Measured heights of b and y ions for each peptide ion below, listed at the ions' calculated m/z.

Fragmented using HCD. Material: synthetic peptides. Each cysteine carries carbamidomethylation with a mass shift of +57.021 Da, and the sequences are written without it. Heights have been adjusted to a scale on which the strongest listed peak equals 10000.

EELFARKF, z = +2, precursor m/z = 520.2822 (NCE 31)
	166.086/2286 <y(1)>
	259.092/4858 <b(2)>
	294.181/875 <y(2)>
	334.698/1228 <y(5)²⁺>
	372.177/471 <b(3)>
	391.240/2498 <y(6)²⁺>
	437.743/1925 <b(7)²⁺>
	450.282/1215 <y(3)>
	455.761/939 <y(7)²⁺>
	521.319/6167 <y(4)>
	668.388/10000 <y(5)>
	781.472/6851 <y(6)>
	874.478/671 <b(7)>
	910.515/620 <y(7)>

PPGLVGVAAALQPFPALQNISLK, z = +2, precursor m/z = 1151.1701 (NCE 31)
	147.113/763 <y(1)>
	195.113/206 <b(2)>
	252.134/569 <b(3)>
	260.197/826 <y(2)>
	347.229/3911 <y(3)>
	365.218/3125 <b(4)>
	460.313/1354 <y(4)>
	464.287/5771 <b(5)>
	521.308/1666 <b(6)>
	574.356/2400 <y(5)>
	620.377/5083 <b(7)>
	691.414/3254 <b(8)>
	702.414/2114 <y(6)>
	762.451/3523 <b(9)>
	815.499/1298 <y(7)>
	833.488/4304 <b(10)>
	886.536/364 <y(8)>
	946.572/4336 <b(11)>
	983.588/5498 <y(9)>
	1074.631/9771 <b(12)>
	1102.644/420 <y(22)²⁺>
	1130.657/661 <y(10)>
	1171.683/233 <b(13)>
	1227.710/10000 <y(11)>
	1318.752/3755 <b(14)>
	1355.768/1547 <y(12)>
	1468.852/1462 <y(13)>
	1486.842/488 <b(16)>
	1539.889/1604 <y(14)>
	1599.926/789 <b(17)>
	1610.927/1299 <y(15)>
	1681.964/1625 <y(16)>
	1727.984/327 <b(18)>
	1781.032/432 <y(17)>
	1838.053/871 <y(18)>

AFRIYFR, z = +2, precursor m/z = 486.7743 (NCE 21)
	175.119/7988 <y(1)>
	375.214/4224 <b(3)>
	485.251/4128 <y(3)>
	598.335/6631 <y(4)>
	651.361/3191 <b(5)>
	798.430/10000 <b(6)>

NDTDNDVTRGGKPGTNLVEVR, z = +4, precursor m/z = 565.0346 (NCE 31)
	175.119/4988 <y(1)>
	230.077/3123 <b(2)>
	274.187/2423 <y(2)>
	365.216/689 <y(6)²⁺>
	403.230/2561 <y(3)>
	492.777/3064 <y(9)²⁺>
	495.283/606 <y(14)³⁺>
	502.298/3320 <y(4)>
	528.306/1959 <y(15)³⁺>
	566.648/1340 <y(16)³⁺>
	604.662/3989 <y(17)³⁺>
	613.846/514 <y(12)²⁺>
	615.382/832 <y(5)>
	643.005/10000 <y(18)³⁺>
	676.687/8804 <y(19)³⁺>
	715.029/3420 <y(20)³⁺>
	830.473/920 <y(7)>
	887.495/1105 <y(8)>
	906.490/688 <y(17)²⁺>
	984.547/1600 <y(9)>

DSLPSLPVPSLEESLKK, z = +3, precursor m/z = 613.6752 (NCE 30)
	147.113/1191 <y(1)>
	203.066/2421 <b(2)>
	275.208/308 <y(2)>
	316.150/1366 <b(3)>
	423.750/237 <y(7)²⁺>
	475.324/415 <y(4)>
	500.235/270 <b(5)>
	515.793/5332 <y(9)²⁺>
	604.366/609 <y(5)>
	613.319/3125 <b(6)>
	613.853/7222 <y(11)²⁺>
	670.395/2109 <y(12)²⁺>
	713.911/722 <y(13)²⁺>
	733.409/618 <y(6)>
	762.438/10000 <y(14)²⁺>
	846.493/555 <y(7)>
	933.525/640 <y(8)>
	1030.578/6030 <y(9)>
	1129.646/377 <y(10)>
	1226.699/5928 <y(11)>

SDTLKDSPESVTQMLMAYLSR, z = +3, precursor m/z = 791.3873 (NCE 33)
	175.119/3687 <y(1)>
	203.066/1027 <b(2)>
	262.151/2266 <y(2)>
	304.114/810 <b(3)>
	375.235/1458 <y(3)>
	417.198/348 <b(4)>
	530.743/433 <b(10)²⁺>
	538.298/5322 <y(4)>
	545.293/440 <b(5)>
	609.336/5312 <y(5)>
	630.801/2009 <b(12)²⁺>
	694.831/532 <b(13)²⁺>
	700.357/410 <y(12)²⁺>
	740.376/10000 <y(6)>
	747.352/1870 <b(7)>
	760.351/1353 <b(14)²⁺>
	764.879/480 <y(13)²⁺>
	853.460/8125 <y(7)>
	973.447/1974 <b(9)>
	984.501/6924 <y(8)>
	1060.479/2632 <b(10)>
	1112.559/2084 <y(9)>
	1159.548/1235 <b(11)>
	1213.607/1932 <y(10)>

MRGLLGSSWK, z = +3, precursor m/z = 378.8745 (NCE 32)
	147.113/2150 <y(1)>
	173.089/160 <b(3)²⁺>
	210.616/34 <y(3)²⁺>
	229.631/85 <b(4)²⁺>
	254.132/261 <y(4)²⁺>
	288.149/560 <b(2)>
	333.192/2615 <y(2)>
	345.170/3250 <b(3)>
	420.224/2229 <y(3)>
	458.254/10000 <b(4)>
	502.288/106 <y(9)²⁺>
	507.256/1370 <y(4)>
	564.278/5483 <y(5)>
	571.338/655 <b(5)>
	628.360/496 <b(6)>
	677.362/269 <y(6)>

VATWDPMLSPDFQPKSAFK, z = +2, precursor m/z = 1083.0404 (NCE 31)
	147.113/982 <y(1)>
	171.113/2437 <b(2)>
	272.160/3438 <b(3)>
	294.181/930 <y(2)>
	365.218/740 <y(3)>
	452.250/1656 <y(4)>
	573.267/2688 <b(5)>
	582.806/533 <y(10)²⁺>
	626.322/622 <y(11)²⁺>
	677.398/9380 <y(6)>
	796.911/6045 <y(14)²⁺>
	801.360/917 <b(7)>
	854.424/592 <y(15)²⁺>
	914.444/944 <b(8)>
	952.525/2766 <y(8)>
	1001.476/750 <b(9)>
	1067.552/566 <y(9)>
	1164.605/10000 <y(10)>
	1251.637/8760 <y(11)>
	1360.624/401 <b(12)>
	1364.721/3220 <y(12)>
	1495.761/717 <y(13)>
	1592.814/9546 <y(14)>
	1707.841/1570 <y(15)>

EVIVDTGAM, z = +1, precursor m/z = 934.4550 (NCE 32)
	150.058/949 <y(1)>
	221.095/909 <y(2)>
	229.118/10000 <b(2)>
	278.117/553 <y(3)>
	342.202/5781 <b(3)>
	379.165/643 <y(4)>
	441.271/526 <b(4)>
	494.192/189 <y(5)>
	556.298/249 <b(5)>
	593.260/204 <y(6)>
	657.345/189 <b(6)>
	714.367/109 <b(7)>